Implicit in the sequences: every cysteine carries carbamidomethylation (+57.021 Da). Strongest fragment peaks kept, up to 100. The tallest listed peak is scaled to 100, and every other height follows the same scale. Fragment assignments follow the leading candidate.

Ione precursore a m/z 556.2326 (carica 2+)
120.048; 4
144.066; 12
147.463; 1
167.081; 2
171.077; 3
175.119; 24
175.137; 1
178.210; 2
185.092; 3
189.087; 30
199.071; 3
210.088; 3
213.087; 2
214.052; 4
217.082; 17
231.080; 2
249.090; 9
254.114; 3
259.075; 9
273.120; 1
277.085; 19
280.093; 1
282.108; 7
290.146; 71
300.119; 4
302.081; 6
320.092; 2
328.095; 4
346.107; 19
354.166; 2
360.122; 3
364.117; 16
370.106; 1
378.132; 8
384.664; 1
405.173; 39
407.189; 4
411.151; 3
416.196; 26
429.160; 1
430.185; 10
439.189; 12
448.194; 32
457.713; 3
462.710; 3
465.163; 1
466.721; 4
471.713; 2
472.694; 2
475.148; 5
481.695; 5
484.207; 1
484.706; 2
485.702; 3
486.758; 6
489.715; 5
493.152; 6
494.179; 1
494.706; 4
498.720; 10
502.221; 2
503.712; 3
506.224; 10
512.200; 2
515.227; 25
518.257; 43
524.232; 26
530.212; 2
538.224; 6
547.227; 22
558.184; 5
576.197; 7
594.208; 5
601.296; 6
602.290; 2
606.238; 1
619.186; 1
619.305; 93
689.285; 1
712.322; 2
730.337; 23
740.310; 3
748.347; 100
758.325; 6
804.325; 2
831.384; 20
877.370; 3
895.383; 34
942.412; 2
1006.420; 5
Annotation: y1+ (175.119); y2+ (290.146); y3+ (405.173); y4+ (518.257); y5+ (619.305); y6+ (748.347); y7+ (895.383); y7++ (448.194); y8++ (498.720); b2+ (217.082); b3+ (364.117); b5+ (594.208); y2-NH3+ (273.120); y5-H2O+ (601.296); y6-H2O+ (730.337); y7-CH4SO+ (831.384); y7-H2O+ (877.370); y7-CH4SO++ (416.196); y7-H2O++ (439.189); y8-CH4SO++ (466.721); y8-H2O++ (489.715); b2-H2O+ (199.071); b3-CH4SO+ (300.119); b3-H2O+ (346.107); b4-CH4SO+ (429.160); b4-H2O+ (475.148); b5-CH4SO+ (530.212); b5-H2O+ (576.197); b6-H2O+ (689.285); b7-CH4SO+ (758.325); a2+ (189.087); parent-CH4SO++ (524.232); parent-H2O++ (547.227); int. TM(+15.99)-H2O (231.080); int. TM(+15.99) (249.090); int. M(+15.99)E-H2O (259.075); int. M(+15.99)E (277.085); int. TM(+15.99)E-H2O (360.122); int. TM(+15.99)E (378.132); y5-H2O+ isotope (602.290)
Best candidate: DTM(+15.99)ETIDDR 99%
Mass error: +0.7 ppm
Cleavages seen: 8 of 8
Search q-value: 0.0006
Observed mass: 1110.451 Da
Order not fixed by the main ion series: none

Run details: Conditions of this sample: run type: standard; material: synthetic tryptic peptide pool. How were the spectra acquired? On Orbitrap Fusion ETD, using HCD. These are synthetic peptides, not a digest.